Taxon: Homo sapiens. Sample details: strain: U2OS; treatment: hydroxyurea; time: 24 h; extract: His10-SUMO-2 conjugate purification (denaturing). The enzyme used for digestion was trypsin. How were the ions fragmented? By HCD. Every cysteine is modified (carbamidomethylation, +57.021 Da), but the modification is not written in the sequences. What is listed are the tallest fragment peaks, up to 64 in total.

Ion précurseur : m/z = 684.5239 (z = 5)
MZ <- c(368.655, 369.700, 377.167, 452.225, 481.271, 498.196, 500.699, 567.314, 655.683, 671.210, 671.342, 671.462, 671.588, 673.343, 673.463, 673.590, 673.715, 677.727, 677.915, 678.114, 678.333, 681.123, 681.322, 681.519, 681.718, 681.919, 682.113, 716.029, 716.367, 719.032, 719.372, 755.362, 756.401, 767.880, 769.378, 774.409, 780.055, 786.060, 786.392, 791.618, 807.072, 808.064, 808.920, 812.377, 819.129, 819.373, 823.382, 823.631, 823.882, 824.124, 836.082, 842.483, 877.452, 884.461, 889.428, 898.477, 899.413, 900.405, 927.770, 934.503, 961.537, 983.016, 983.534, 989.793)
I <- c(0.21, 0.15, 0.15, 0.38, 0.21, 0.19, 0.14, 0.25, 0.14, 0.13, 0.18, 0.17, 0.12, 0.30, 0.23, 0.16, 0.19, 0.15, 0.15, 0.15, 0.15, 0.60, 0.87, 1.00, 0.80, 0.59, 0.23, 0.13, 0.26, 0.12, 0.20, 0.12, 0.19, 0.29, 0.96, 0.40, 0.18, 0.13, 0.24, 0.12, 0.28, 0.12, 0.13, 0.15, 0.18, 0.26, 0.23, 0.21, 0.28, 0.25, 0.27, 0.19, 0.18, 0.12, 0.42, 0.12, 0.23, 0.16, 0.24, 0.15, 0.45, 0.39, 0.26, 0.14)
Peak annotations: 368.655 is b6-NH3^2, 377.167 is b6^2, 452.225 is b4, 500.699 is b8^2, 678.333 is y17^3, 681.123 is parent-NH3^5, 681.322 is parent-NH3^5+i, 681.519 is parent-NH3^5+2i, 681.718 is parent-NH3^5+3i, 716.029 is y18^3, 716.367 is y18^3+i, 767.880 is y13^2, 769.378 is y19^3, 807.072 is y20^3, 812.377 is b13-H2O^2, 823.382 is y14-H2O^2, 823.882 is y14-NH3^2, 836.082 is y21^3, 889.428 is y15^2, 927.770 is y23^3, 989.793 is y24^3
Match: KEGHWDCSICLVRNEPTVSRCIACQNTK
Estimated probability: 90%
Not ruled out: nothing close
PTMs: only the fixed ones | Formula: C140H228N46O46S4 | Error: +0.9 ppm | Bonds covered: 10 of 27 | Protein match: E3 SUMO-protein ligase RanBP2 (RANBP2, P49792) | Location: 1415-1442 | Neutral mass: 3417.583 Da | Order not shown by the fragments: K1-H4, V12-R13, N14-E15, P16-K28